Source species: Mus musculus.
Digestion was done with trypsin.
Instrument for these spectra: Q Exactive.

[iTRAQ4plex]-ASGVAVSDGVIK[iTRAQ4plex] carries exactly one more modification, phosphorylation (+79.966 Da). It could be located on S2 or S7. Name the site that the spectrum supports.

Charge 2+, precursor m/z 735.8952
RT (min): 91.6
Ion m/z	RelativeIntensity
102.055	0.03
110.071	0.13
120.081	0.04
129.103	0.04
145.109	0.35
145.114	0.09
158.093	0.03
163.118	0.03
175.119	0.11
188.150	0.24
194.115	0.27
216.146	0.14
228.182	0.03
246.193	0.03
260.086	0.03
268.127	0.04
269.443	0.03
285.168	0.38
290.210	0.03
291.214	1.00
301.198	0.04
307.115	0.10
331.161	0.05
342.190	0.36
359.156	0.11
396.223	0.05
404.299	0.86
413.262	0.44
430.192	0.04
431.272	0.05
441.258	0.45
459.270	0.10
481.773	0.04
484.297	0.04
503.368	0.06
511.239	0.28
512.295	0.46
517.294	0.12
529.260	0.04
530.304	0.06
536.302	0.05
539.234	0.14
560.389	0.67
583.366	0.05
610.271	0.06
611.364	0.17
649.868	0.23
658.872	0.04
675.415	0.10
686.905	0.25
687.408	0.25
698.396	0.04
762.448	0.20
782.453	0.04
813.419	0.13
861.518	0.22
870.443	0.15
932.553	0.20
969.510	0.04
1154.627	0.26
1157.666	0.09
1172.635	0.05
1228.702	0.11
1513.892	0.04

Modification at S2 explains y6 at 762.448, y7 at 861.518 and y8 at 932.553; modification at S7 does not. The modification lies on S2, hence [iTRAQ4plex]-AS[Phospho]GVAVSDGVIK[iTRAQ4plex].

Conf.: 99%
Fragment assignments:
- cleaved tag, 145.109
- a1, 188.150
- b1, 216.146
- int SDG, 260.086
- b2-H3PO4, 285.168
- y1, 291.214
- b3-H3PO4, 342.190
- int VSDG, 359.156
- y2, 404.299
- b4-H3PO4, 441.258
- y3, 503.368
- a4, 511.239
- b5-H3PO4, 512.295
- b4, 539.234
- y4, 560.389
- b5, 610.271
- b6-H3PO4, 611.364
- y5, 675.415
- parent-H3PO4(2+), 686.905
- parent-H3PO4(2+) isotope, 687.408
- b7-H3PO4, 698.396
- y6, 762.448
- b8-H3PO4, 813.419
- y7, 861.518
- b9-H3PO4, 870.443
- y8, 932.553
- b10-H3PO4, 969.510
- y11-H3PO4, 1157.666